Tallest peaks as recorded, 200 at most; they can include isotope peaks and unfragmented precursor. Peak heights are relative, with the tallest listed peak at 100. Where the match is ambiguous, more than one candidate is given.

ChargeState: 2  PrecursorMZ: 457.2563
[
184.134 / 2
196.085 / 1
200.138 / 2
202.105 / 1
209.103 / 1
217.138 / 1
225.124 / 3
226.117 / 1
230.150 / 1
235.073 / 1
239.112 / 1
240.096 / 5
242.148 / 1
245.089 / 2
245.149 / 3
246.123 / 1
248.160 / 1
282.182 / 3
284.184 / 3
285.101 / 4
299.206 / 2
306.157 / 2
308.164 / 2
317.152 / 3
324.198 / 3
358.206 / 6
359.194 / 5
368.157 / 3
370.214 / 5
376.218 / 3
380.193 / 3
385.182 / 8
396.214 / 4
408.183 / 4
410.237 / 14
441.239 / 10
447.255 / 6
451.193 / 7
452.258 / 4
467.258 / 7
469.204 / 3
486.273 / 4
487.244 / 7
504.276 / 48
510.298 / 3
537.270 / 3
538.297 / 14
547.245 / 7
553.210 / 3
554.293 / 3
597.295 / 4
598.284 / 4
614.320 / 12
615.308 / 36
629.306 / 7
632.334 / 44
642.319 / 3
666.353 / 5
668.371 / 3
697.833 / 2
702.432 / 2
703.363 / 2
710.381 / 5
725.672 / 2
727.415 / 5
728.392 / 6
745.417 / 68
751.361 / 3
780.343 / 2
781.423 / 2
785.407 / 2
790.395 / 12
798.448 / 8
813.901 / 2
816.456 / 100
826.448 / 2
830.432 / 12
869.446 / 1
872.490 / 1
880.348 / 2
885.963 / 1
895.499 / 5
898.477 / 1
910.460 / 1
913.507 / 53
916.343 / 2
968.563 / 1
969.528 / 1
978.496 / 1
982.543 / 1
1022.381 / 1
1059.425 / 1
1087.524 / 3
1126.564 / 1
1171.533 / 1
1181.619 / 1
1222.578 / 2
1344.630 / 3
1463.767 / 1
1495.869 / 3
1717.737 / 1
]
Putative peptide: PALQGAQTK (99%)
Modifications: none; Chemical formula: C39H68N12O13; Calculated monoisotopic mass: 912.5029 Da; Precursor error: -5.3 ppm; Share of listed intensity explained: 67%; Protein: Tryptophan--tRNA ligase, cytoplasmic (Wars1, P32921); Protein positions: 345-353; Taxon: Mus musculus; Specificity: one end was not made by the enzyme; Order not fixed by the main ion series: T8-K9
Assigned peaks: y2+ 248.160 | y3+ 376.218 | y4+ 447.255 | y5+ 504.276 | y6+ 632.334 | y7+ 745.417 | y8+ 816.456 | b3+ 282.182 | b4+ 410.237 | b5+ 467.258 | b6+ 538.297 | b7+ 666.353 | y2-H2O+ 230.150 | y3-H2O+ 358.206 | y3-NH3+ 359.194 | y5-NH3+ 487.244 | y6-H2O+ 614.320 | y6-NH3+ 615.308 | y7-NH3+ 728.392 | y8-H2O+ 798.448 | parent+ 913.507 | int LQ 242.148 | int QGAQ 385.182

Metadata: The analysed material came from Mus musculus. Sample conditions: treatment: proximity-dependent biotinylation of Lima1 interactors; extract: anti-biotin antibody enrichment of biotinylated peptides. Protease used: trypsin. The mass spectrometer used for acquisition was timsTOF Pro. Peaks come from MaxQuant's processed lists, in which most multiply charged fragments are given as 1+.